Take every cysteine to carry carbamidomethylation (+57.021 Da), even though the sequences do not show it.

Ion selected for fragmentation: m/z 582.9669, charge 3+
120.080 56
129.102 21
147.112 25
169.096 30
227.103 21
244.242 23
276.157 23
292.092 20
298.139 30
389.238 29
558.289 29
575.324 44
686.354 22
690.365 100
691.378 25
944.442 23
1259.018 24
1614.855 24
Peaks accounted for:
F immonium: 120.080
y1-H2O+: 129.102
y1+: 147.112
b2+: 169.096
internal PE: 227.103
y2+: 276.157
b3+: 298.139
y3+: 389.238
b5+: 558.289
b6+: 686.354
y6+: 690.365
b9+: 944.442
Likeliest peptide: APEIFQSNGLDSVIEK (confident, 99%)
Modifications: none; Precursor error: -2.7 ppm; Backbone bonds with an ion: 9 of 15; Protein match: PARP-type domain-containing protein (CELE_K07C5.3, Q21275); Organism: Caenorhabditis elegans; Observed mass: 1745.879 Da

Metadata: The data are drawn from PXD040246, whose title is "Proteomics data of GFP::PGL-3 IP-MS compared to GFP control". The sample material stems from Caenorhabditis elegans. The peptides result from digestion with trypsin. Precursors were fragmented using HCD; instrument: Orbitrap Exploris 480.